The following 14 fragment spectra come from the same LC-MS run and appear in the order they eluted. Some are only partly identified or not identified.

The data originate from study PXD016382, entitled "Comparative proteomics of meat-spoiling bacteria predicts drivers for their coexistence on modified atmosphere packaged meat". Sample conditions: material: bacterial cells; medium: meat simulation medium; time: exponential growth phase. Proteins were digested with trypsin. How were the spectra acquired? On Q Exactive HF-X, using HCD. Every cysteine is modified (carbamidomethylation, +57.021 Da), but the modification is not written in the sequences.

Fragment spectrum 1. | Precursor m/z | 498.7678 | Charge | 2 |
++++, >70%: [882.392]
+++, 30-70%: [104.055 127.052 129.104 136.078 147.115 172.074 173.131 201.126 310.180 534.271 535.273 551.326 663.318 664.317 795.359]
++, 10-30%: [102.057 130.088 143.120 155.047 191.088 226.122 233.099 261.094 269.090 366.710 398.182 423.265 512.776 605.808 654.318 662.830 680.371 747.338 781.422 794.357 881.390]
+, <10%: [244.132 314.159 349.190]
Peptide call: YTHTAYIK
Probability: 0.90
Explained intensity: 13%
Stretches of unproven order: Y1-T2, H3-A5, Y6-I7
Identified fragments: 130.09: y(1)-NH3 | 136.08: imm Y | 147.12: y(1) | 366.71: y(6)^2 | 423.27: y(3)

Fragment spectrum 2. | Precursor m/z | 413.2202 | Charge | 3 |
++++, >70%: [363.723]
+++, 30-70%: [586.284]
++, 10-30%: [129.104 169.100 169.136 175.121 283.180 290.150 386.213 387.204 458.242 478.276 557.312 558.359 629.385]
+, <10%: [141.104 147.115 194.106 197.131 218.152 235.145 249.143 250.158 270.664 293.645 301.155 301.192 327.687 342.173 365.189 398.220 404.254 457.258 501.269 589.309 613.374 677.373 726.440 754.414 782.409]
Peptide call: GKDIM[Oxidation]AQIM[Oxidation]AK
Probability: 0.90
Explained intensity: 18%
From protein: Toxic anion resistance protein (RAK27_13155, A0AAW9JS43)
Stretches of unproven order: G1-D3, I4-M5, A6-Q7
Identified fragments: 129.10: y(1)-H2O | 147.12: y(1) | 169.10: b(2)-NH3 | 218.15: y(2) | 301.16: b(3) | 301.19: y(3)-CH4SO | 365.19: y(3) | 478.28: y(4) | 589.31: y(5)-NH3 | 613.37: y(6)-CH4SO | 677.37: y(6)

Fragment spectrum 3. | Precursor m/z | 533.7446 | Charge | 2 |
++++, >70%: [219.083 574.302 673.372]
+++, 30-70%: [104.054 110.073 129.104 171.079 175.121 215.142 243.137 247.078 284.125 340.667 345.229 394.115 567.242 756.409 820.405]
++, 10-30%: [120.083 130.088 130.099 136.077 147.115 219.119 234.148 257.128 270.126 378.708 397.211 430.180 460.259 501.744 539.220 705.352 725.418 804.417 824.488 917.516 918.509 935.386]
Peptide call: DMM[Oxidation]VNDGIR
Probability: 0.99
Explained intensity: 46%
Stretches of unproven order: D1-M2, G7-I8
Identified fragments: 104.05: imm M | 175.12: y(1) | 219.08: a(2) | 247.08: b(2) | 345.23: y(3) | 394.12: b(3) | 460.26: y(4) | 501.74: prec-CH4SO^2 | 574.30: y(5) | 673.37: y(6) | 756.41: y(7)-CH4SO | 820.41: y(7)

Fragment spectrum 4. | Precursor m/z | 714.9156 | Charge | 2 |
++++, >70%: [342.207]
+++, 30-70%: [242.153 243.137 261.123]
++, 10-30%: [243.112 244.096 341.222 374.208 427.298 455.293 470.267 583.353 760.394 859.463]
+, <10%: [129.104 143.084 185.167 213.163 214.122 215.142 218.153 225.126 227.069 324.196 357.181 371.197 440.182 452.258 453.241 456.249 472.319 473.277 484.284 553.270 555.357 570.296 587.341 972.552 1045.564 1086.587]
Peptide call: AAIKNETALGLEAK
Probability: 0.60
Competing matches: other - 0.40
Identified fragments: 143.08: b(2) | 218.15: y(2) | 342.21: y(7)-H2O^2 | 1045.56: y(10)

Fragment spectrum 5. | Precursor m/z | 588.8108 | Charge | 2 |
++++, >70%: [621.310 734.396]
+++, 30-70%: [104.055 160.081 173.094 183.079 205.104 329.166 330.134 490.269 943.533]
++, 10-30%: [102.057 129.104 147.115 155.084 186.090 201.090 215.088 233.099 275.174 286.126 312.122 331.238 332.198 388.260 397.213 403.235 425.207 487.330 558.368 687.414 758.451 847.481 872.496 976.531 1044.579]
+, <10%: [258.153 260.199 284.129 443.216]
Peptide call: EAEIIMSAGQK
Probability: 0.99
Explained intensity: 58%
From protein: Protein translocase subunit SecA (secA, A0AAW9JZ44)
Stretches of unproven order: E1-A2
Identified fragments: 102.06: a(1) | 104.06: imm M | 129.10: y(1)-H2O | 147.12: y(1) | 173.09: a(2) | 183.08: b(2)-H2O | 186.09: int. GQ | 201.09: b(2) | 275.17: y(2) | 312.12: b(3)-H2O | 330.13: b(3) | 332.20: y(3) | 403.24: y(4) | 425.21: b(4)-H2O | 443.22: b(4) | 490.27: y(5) | 621.31: y(6) | 734.40: y(7) | 847.48: y(8) | 976.53: y(9)

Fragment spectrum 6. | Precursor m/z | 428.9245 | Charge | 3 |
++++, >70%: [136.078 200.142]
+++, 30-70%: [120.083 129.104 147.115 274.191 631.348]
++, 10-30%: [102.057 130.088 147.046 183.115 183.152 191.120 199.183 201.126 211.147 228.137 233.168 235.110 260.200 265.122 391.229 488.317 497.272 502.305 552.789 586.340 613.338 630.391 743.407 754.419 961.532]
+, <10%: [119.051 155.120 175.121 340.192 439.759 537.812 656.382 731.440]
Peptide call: LPIEIEKDTVK
Probability: 0.90
Explained intensity: 25%
From protein: Uncharacterized protein (RAK27_14960, A0AAW9K5F7)
Stretches of unproven order: E4-V10
Identified fragments: 102.06: imm E | 129.10: y(1)-H2O | 130.09: y(1)-NH3 | 147.12: y(1) | 183.15: a(2) | 211.15: b(2) | 391.23: y(10)^3 | 537.81: y(9)^2 | 586.34: y(10)^2 | 961.53: y(8)

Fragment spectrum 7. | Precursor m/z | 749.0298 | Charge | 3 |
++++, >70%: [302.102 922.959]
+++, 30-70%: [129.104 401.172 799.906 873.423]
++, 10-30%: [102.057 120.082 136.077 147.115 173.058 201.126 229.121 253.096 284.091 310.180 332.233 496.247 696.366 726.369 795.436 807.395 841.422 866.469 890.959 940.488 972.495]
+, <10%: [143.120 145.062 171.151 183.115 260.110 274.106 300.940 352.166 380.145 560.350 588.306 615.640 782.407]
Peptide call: DGEVVM[Oxidation]FENTRFEDIDGKK
Probability: 0.99
Explained intensity: 74%
Stretches of unproven order: D1-G2, E8-D14, I15-D16, G17-K18
Identified fragments: 102.06: imm E | 120.08: imm F | 129.10: y(1)-H2O | 145.06: a(2) | 147.12: y(1) | 173.06: b(2) | 201.13: int. EV-CO | 229.12: int. EV | 274.11: a(3) | 284.09: b(3)-H2O | 302.10: b(3) | 332.23: y(3) | 401.17: b(4) | 560.35: y(5) | 726.37: y(12)^2 | 799.91: y(13)^2 | 841.42: y(14)-CH4SO^2 | 873.42: y(14)^2 | 890.96: y(15)-CH4SO^2 | 922.96: y(15)^2 | 940.49: y(16)-CH4SO^2 | 972.50: y(16)^2

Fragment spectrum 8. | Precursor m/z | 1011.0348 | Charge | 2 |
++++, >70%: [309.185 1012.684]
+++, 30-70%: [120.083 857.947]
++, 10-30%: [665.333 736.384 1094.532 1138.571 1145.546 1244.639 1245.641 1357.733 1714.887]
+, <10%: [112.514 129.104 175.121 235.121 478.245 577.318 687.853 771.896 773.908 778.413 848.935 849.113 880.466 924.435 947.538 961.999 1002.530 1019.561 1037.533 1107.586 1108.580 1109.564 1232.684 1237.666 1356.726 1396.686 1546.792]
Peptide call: VYGGVSTIHSELIPYTER
Probability: 0.90
Explained intensity: 16%
From protein: DeoR/GlpR family DNA-binding transcription regulator (RAK27_07135, A0AAW9JP69)
Stretches of unproven order: V1-T7, S10-L12, P14-E17
Identified fragments: 175.12: y(1) | 665.33: y(5) | 778.41: y(6) | 1002.53: y(8)-H2O | 1107.59: y(9) | 1244.64: y(10) | 1245.64: y(10)+i | 1356.73: b(13) | 1357.73: y(11)

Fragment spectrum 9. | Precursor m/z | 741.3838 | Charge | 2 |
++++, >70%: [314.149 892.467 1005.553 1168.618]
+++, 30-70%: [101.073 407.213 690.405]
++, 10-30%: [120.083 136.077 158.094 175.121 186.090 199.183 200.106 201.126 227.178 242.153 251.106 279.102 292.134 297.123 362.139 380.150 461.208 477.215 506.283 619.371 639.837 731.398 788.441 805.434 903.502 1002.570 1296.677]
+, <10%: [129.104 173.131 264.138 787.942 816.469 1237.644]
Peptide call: NAQYLSDALVTMR
Probability: 0.99
Explained intensity: 75%
From protein: Endonuclease MutS2 (mutS2, A0AAW9JPK1)
Stretches of unproven order: N1-A2, T11-M12
Identified fragments: 101.07: imm Q | 136.08: imm Y | 158.09: a(2) | 173.13: int. LS-CO | 175.12: y(1) | 186.09: b(2) | 200.11: int. AQ | 201.13: int. LS | 264.14: int. QY-CO | 292.13: int. QY | 297.12: b(3)-NH3 | 314.15: b(3) | 407.21: y(3) | 477.22: b(4) | 506.28: y(4) | 619.37: y(5) | 639.84: y(11)-H2O^2 | 690.41: y(6) | 805.43: y(7) | 892.47: y(8) | 1005.55: y(9) | 1168.62: y(10) | 1296.68: y(11)

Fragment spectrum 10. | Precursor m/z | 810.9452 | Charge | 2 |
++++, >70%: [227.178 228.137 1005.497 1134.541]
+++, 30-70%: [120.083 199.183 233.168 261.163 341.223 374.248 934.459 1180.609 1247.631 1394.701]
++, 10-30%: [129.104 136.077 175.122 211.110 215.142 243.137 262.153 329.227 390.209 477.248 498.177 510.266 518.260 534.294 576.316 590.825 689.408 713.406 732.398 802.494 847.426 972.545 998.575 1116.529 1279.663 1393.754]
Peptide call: ILFLEASDEELVSR
Probability: 0.90
Explained intensity: 62%
From protein: RNase adapter RapZ (rapZ, A0AAW9JZ18)
Stretches of unproven order: E9-V12
Identified fragments: 120.08: imm F | 175.12: y(1) | 199.18: a(2) | 215.14: int. LE-CO | 227.18: b(2) | 233.17: int. LF-CO | 243.14: int. LE | 261.16: int. LF | 262.15: y(2) | 374.25: b(3) | 390.21: int. FLE | 732.40: y(6) | 847.43: y(7) | 934.46: y(8) | 1005.50: y(9) | 1116.53: y(10)-H2O | 1134.54: y(10) | 1247.63: y(11) | 1394.70: y(12)

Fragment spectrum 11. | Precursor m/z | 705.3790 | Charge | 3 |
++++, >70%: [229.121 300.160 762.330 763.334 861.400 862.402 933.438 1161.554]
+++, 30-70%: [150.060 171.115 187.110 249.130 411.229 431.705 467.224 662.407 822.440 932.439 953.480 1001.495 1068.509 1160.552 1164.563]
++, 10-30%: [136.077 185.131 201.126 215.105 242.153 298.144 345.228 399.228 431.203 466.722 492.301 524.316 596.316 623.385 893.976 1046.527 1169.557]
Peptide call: IDVPAELLVYGATCIHQSK
Probability: 0.60
Competing matches: other - 0.40
Identified fragments: 136.08: imm Y | 201.13: a(2) | 229.12: b(2) | 893.98: y(16)^2 | 1001.50: y(9) | 1164.56: y(10)

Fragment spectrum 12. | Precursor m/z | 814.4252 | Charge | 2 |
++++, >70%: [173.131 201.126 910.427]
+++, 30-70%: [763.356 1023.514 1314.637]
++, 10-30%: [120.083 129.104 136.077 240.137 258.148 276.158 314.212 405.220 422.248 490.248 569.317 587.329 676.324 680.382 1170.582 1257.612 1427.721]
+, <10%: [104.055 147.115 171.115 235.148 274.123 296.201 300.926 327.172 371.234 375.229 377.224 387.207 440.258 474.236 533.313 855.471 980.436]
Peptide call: SILGSFLFSGEDVEK
Probability: 0.99
Explained intensity: 82%
From protein: ABC-F family ATP-binding cassette domain-containing protein (RAK27_09130, A0AAW9JU80)
Stretches of unproven order: S1-I2, G10-D12
Identified fragments: 120.08: imm F | 129.10: y(1)-H2O | 147.12: y(1) | 171.12: int. LG | 173.13: a(2) | 201.13: b(2) | 258.15: y(2)-H2O | 276.16: y(2) | 296.20: b(3)-H2O | 314.21: b(3) | 371.23: b(4) | 375.23: y(3) | 405.22: int. LGSF | 440.26: b(5)-H2O | 587.33: b(6)-H2O | 676.32: y(6) | 763.36: y(7) | 910.43: y(8) | 1023.51: y(9) | 1170.58: y(10) | 1257.61: y(11) | 1314.64: y(12) | 1427.72: y(13)

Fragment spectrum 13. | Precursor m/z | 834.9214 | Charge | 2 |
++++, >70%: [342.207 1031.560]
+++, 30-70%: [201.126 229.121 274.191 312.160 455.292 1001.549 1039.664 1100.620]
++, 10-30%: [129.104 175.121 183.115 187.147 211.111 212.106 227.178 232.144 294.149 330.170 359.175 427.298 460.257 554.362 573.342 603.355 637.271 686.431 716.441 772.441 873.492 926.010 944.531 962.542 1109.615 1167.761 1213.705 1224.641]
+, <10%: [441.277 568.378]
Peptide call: ISDEDFEFILEVGR
Probability: 0.95
Competing matches: ISEDDFEFILEVGR - 0.05
Two adjacent residues could be the other way round.
Explained intensity: 19%
From protein: NAD(P)H-dependent oxidoreductase (RAK27_10800, A0AAW9K641)
Stretches of unproven order: I1-S2, D3-E4, E7-F8, E11-V12
Identified fragments, taking the likeliest candidate: 175.12: y(1) | 183.12: b(2)-H2O | 201.13: b(2) | 232.14: y(2) | 460.26: y(4) | 573.34: y(5) | 686.43: y(6) | 944.53: y(8)-H2O | 962.54: y(8) | 1109.62: y(9) | 1224.64: y(10)
Probable second peptide in the scan: IDLIIVGATGLNAIER (2+, m/z 834.50): 229.12: b(2) | 342.21: b(3) | 455.29: b(4) | 568.38: b(5) | 772.44: y(7) | 873.49: y(8) | 1001.55: y(10) | 1100.62: y(11) | 1213.71: y(12)

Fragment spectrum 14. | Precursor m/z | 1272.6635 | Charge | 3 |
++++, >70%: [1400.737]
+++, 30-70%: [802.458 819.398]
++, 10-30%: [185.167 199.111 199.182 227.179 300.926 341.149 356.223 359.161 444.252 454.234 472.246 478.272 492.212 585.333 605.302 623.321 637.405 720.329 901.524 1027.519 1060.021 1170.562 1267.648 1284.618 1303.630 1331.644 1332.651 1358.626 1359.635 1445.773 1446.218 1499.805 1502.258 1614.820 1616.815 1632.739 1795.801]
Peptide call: EASALLTQLDQLTSDDVVILSGSKPPSLPDDYYHK
Probability: 0.60
Competing matches: other - 0.40
Identified fragments: 341.15: b(4)-H2O | 359.16: b(4) | 454.23: b(5)-H2O | 472.25: b(5) | 585.33: b(6) | 1331.64: y(11) | 1332.65: y(11)+i